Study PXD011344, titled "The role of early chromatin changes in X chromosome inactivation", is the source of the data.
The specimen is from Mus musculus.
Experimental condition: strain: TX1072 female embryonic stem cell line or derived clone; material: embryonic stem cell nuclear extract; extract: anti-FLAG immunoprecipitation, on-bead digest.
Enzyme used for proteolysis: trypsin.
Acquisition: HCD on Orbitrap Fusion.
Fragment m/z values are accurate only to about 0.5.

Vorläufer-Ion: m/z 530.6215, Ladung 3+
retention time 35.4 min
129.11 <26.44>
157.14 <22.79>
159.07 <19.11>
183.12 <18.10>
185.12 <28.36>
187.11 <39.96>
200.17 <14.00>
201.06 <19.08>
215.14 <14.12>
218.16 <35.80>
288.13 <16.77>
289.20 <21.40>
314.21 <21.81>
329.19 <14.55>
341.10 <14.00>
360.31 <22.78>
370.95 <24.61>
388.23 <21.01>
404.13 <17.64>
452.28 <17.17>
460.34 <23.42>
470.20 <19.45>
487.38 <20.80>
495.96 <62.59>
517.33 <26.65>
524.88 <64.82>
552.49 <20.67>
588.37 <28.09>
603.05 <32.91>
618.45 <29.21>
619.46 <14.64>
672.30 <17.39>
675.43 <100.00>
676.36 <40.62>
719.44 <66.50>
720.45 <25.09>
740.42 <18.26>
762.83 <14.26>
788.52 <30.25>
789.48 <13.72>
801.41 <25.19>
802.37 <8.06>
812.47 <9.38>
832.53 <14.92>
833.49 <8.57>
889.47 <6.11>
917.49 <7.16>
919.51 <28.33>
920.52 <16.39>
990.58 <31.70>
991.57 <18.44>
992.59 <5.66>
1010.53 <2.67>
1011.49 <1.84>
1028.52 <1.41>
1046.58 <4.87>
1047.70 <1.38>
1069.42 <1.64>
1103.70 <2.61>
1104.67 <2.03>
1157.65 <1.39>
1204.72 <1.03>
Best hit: QAGETIASLTDVTKR, high, 99%
Modifications: none
Molecular formula: C66H116N20O25
Precursor error: +0.4 ppm
Share of listed intensity explained: 48%
Protein match: Alpha-catulin (Ctnnal1, O88327)
Residues: 108-122
Species: Mus musculus
Observed mass: 1588.843 Da
Peak assignments: y1-H2O 157.14, b2-NH3 183.12, b2 200.17, y6^2 360.31, b8-H2O^2 370.95, y3 404.13, y8^2 460.34, b5-NH3 470.20, y9^2 495.96, p-H2O^3 524.88, y10^2 552.49, y11^2 603.05, y5 618.45, y5 isotope 619.46, y6 719.44, y6 isotope 720.45, b8-H2O 740.42, y7 832.53, y7 isotope 833.49, y8 919.51, y8 isotope 920.52, y9 990.58, y9 isotope 991.57, y10 1103.70, y10 isotope 1104.67, y11 1204.72